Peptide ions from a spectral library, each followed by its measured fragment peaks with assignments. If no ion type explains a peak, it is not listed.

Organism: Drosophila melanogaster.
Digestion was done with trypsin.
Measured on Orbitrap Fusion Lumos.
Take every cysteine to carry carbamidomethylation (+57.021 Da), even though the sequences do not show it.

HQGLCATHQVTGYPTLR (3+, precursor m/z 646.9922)
peak_mz:1673.837 | int:1000 | annotation:y15
peak_mz:807.429 | int:570 | annotation:y7
peak_mz:1033.463 | int:533 | annotation:b9
peak_mz:906.491 | int:491 | annotation:y8
peak_mz:1034.553 | int:223 | annotation:y9
peak_mz:901.457 | int:220 | annotation:y16²⁺
peak_mz:905.400 | int:216 | annotation:b8
peak_mz:266.124 | int:205 | annotation:b2
peak_mz:1132.528 | int:198 | annotation:b10
peak_mz:706.381 | int:182 | annotation:y6
peak_mz:892.959 | int:165 | annotation:y16-NH3²⁺
peak_mz:249.096 | int:133 | annotation:b2-NH3
peak_mz:768.350 | int:117 | annotation:b7
peak_mz:486.303 | int:109 | annotation:y4
peak_mz:750.330 | int:104 | annotation:b7-H2O
peak_mz:1171.604 | int:94 | annotation:y10
peak_mz:586.319 | int:88 | annotation:y10²⁺
peak_mz:444.198 | int:72 | annotation:b8-H2O²⁺
peak_mz:752.362 | int:72 | annotation:y13²⁺
Match confidence: secure, 99%

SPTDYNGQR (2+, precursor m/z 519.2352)
peak_mz:853.374 | int:1000 | annotation:y7
peak_mz:950.435 | int:871 | annotation:y8
peak_mz:752.327 | int:585 | annotation:y6
peak_mz:637.303 | int:431 | annotation:y5
peak_mz:835.358 | int:251 | annotation:y7-H2O
peak_mz:474.240 | int:203 | annotation:y4
peak_mz:157.096 | int:202 | annotation:a2
peak_mz:185.091 | int:157 | annotation:b2
peak_mz:863.361 | int:95 | annotation:b8
peak_mz:932.412 | int:91 | annotation:y8-H2O
peak_mz:360.197 | int:81 | annotation:y3
peak_mz:401.164 | int:66 | annotation:b4
peak_mz:286.138 | int:38 | annotation:b3
peak_mz:735.301 | int:36 | annotation:b7
peak_mz:510.728 | int:35 | annotation:precursor-NH3²⁺
peak_mz:175.117 | int:34 | annotation:y1
peak_mz:217.080 | int:34 | annotation:TD internal
peak_mz:427.194 | int:31 | annotation:y7²⁺
peak_mz:199.106 | int:29 | annotation:PT internal
peak_mz:314.134 | int:28 | annotation:PTD internal
peak_mz:383.154 | int:26 | annotation:b4-H2O
peak_mz:136.074 | int:25 | annotation:immonium Y
peak_mz:319.154 | int:20 | annotation:y5²⁺
peak_mz:564.224 | int:19 | annotation:b5
peak_mz:457.220 | int:18 | annotation:y4-NH3
peak_mz:268.130 | int:17 | annotation:b3-H2O
peak_mz:678.276 | int:16 | annotation:b6
peak_mz:189.085 | int:14 | annotation:TD-CO internal
peak_mz:171.112 | int:13 | annotation:PT-CO internal
peak_mz:199.069 | int:12 | annotation:TD-H2O internal
Match confidence: secure, 99%

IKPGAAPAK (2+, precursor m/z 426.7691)
peak_mz:611.349 | int:1000 | annotation:y7
peak_mz:129.101 | int:439 | annotation:y1-H2O
peak_mz:315.202 | int:206 | annotation:y3
peak_mz:739.449 | int:67 | annotation:y8
peak_mz:514.297 | int:63 | annotation:y6
peak_mz:297.156 | int:60 | annotation:PGAA internal
peak_mz:242.185 | int:46 | annotation:b2
peak_mz:465.244 | int:37 | annotation:PGAAPA internal
peak_mz:386.239 | int:33 | annotation:y4
peak_mz:147.111 | int:20 | annotation:y1
peak_mz:226.117 | int:20 | annotation:PGA internal
peak_mz:394.208 | int:17 | annotation:PGAAP internal
peak_mz:457.276 | int:16 | annotation:y5
Match confidence: secure, 99%

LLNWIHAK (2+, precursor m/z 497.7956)
peak_mz:768.416 | int:1000 | annotation:y6
peak_mz:199.179 | int:385 | annotation:a2
peak_mz:355.210 | int:205 | annotation:y3
peak_mz:881.493 | int:193 | annotation:y7
peak_mz:654.375 | int:147 | annotation:y5
peak_mz:227.174 | int:116 | annotation:b2
peak_mz:751.392 | int:86 | annotation:y6-NH3
peak_mz:468.291 | int:83 | annotation:y4
peak_mz:218.148 | int:67 | annotation:y2
peak_mz:341.215 | int:45 | annotation:b3
peak_mz:384.705 | int:40 | annotation:y6²⁺
peak_mz:147.112 | int:35 | annotation:y1
peak_mz:130.086 | int:23 | annotation:y1-NH3
Match confidence: secure, 99%

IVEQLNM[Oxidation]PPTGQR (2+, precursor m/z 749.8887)
peak_mz:655.353 | int:1000 | annotation:y6
peak_mz:916.425 | int:497 | annotation:y8
peak_mz:1029.512 | int:208 | annotation:y9
peak_mz:1286.617 | int:190 | annotation:y11
peak_mz:1157.572 | int:172 | annotation:y10
peak_mz:802.383 | int:168 | annotation:y7
peak_mz:185.164 | int:160 | annotation:a2
peak_mz:213.158 | int:132 | annotation:b2
peak_mz:470.262 | int:101 | annotation:b4
peak_mz:357.177 | int:67 | annotation:VEQ internal
peak_mz:342.202 | int:62 | annotation:b3
peak_mz:826.408 | int:60 | annotation:b7-H2O
peak_mz:844.425 | int:55 | annotation:b7
peak_mz:558.292 | int:54 | annotation:y5
peak_mz:258.107 | int:52 | annotation:EQ internal
peak_mz:679.368 | int:49 | annotation:b6-H2O
peak_mz:579.289 | int:38 | annotation:y10²⁺
peak_mz:360.196 | int:34 | annotation:y3
peak_mz:697.386 | int:32 | annotation:b6
peak_mz:240.096 | int:31 | annotation:EQ-H2O internal
peak_mz:339.167 | int:24 | annotation:VEQ-H2O internal
peak_mz:175.119 | int:23 | annotation:y1
Match confidence: secure, 99%